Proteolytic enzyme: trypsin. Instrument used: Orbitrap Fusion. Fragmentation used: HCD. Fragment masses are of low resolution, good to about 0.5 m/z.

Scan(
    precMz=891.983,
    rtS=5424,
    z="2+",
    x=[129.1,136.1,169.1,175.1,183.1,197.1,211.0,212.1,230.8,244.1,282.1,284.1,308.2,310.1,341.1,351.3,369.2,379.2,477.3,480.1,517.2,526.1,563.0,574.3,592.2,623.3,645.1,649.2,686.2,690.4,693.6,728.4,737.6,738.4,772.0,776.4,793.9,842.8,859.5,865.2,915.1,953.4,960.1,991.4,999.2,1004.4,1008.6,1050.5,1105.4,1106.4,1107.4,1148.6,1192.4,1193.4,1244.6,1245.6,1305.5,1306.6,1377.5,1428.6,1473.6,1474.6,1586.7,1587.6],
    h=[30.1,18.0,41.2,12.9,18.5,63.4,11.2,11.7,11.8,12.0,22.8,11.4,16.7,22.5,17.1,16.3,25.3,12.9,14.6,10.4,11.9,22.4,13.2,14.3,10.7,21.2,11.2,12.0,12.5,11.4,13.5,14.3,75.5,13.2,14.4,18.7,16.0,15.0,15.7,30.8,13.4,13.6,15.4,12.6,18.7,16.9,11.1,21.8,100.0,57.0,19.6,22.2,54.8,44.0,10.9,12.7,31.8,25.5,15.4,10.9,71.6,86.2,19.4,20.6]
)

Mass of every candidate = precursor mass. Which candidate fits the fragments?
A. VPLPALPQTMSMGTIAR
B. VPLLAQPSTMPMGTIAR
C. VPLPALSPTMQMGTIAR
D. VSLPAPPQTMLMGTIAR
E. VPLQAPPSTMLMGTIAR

C fits best. The counts of b and y ions that match are 11 for A, 10 for B, 14 for C, 4 for D and 9 for E.

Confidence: 99%
Assigned peaks: 169.1 [a2], 175.1 [y1], 197.1 [b2], 282.1 [a3], 310.1 [b3], 341.1 [y3-18], 379.2 [a4], 517.2 [y5], 737.6 [y14(2+)], 776.4 [y7], 793.9 [y15(2+)], 991.4 [y9-17], 1008.6 [y9], 1105.4 [y10], 1106.4 [y10 M+1], 1192.4 [y11], 1193.4 [y11 M+1], 1305.5 [y12], 1473.6 [y14], 1586.7 [y15], 1587.6 [y15 M+1]